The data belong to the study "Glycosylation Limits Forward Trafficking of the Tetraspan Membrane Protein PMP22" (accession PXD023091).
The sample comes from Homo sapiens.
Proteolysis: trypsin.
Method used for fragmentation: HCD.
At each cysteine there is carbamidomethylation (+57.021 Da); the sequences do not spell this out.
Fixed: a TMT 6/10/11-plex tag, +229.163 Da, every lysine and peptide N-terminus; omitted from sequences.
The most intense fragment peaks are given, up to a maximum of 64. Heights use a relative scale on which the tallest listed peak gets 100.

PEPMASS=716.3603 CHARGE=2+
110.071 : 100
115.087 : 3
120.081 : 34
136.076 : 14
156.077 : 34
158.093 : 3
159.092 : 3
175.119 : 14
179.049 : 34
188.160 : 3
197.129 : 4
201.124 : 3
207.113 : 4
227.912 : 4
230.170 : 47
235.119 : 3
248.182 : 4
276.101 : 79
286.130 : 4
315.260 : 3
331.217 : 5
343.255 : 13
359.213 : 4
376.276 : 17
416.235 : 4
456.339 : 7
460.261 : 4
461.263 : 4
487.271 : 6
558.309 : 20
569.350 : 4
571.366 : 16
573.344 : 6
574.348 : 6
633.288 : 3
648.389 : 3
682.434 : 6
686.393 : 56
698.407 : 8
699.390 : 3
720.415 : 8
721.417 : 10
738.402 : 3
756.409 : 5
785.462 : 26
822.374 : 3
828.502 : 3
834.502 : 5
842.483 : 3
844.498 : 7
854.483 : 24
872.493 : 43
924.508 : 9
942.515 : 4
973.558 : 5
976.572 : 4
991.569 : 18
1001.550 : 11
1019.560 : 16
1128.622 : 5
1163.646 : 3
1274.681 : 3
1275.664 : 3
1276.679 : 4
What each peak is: 179.05 (y1) | 276.10 (y2) | 343.26 (b1) | 456.34 (b2) | 571.37 (b3) | 686.39 (b4) | 785.46 (b5) | 872.49 (b6) | 1019.56 (b7) | 854.48 (b6-18) | 1001.55 (b7-18) | 315.26 (a1) | 844.50 (a6) | 991.57 (a7) | 235.12 (int HP) | 110.07 (Imm-H) | 120.08 (Imm-F) | 230.17 (cleaved tag)
Peptide matches:
1) LLDDVSFHPC, 0.99
Formula: C61[13C]4H99N14[15N]O19S
Calculated mass: 1430.7067 Da
Mass error: -0.4 ppm
Intensity explained: 66%
Bonds covered: 9 of 9
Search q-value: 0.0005
Measured neutral mass: 1430.706 Da
Specificity: one end was not made by the enzyme